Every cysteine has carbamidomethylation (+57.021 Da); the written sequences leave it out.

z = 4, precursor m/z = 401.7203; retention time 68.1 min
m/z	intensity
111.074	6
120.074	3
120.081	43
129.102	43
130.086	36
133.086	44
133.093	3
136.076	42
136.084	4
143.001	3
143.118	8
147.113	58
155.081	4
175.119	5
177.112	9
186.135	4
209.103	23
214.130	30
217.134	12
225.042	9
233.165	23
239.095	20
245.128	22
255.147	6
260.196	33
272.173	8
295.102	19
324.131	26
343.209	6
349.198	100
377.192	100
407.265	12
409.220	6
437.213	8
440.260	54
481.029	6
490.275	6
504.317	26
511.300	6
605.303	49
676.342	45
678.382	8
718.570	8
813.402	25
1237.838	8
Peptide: RGYLDAHISSPFLK
Reliability: very high
Precursor mass error: +0.2 ppm
Explained intensity: 74%
Backbone bonds with an ion: 11 of 13
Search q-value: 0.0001
Organism: Helicobacter pylori
Explained peaks: 147.113 (y1+); 260.196 (y2+); 407.265 (y3+); 504.317 (y4+); 678.382 (y6+); 214.130 (b2+); 377.192 (b3+); 490.275 (b4+); 605.303 (b5+); 676.342 (b6+); 813.402 (b7+); 129.102 (y1-H2O+); 130.086 (y1-NH3+); 186.135 (a2+); 349.198 (a3+); 209.103 (int. AH); 217.134 (int. PF-CO); 245.128 (int. PF); 324.131 (int. DAH); 409.220 (int. AHIS); 437.213 (int. LDAH); 120.081 (Imm-F); 136.076 (Imm-Y)

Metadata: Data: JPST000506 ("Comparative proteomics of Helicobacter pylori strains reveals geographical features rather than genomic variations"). Sample conditions: organism: Helicobacter pylori. Proteins were cut into peptides with trypsin.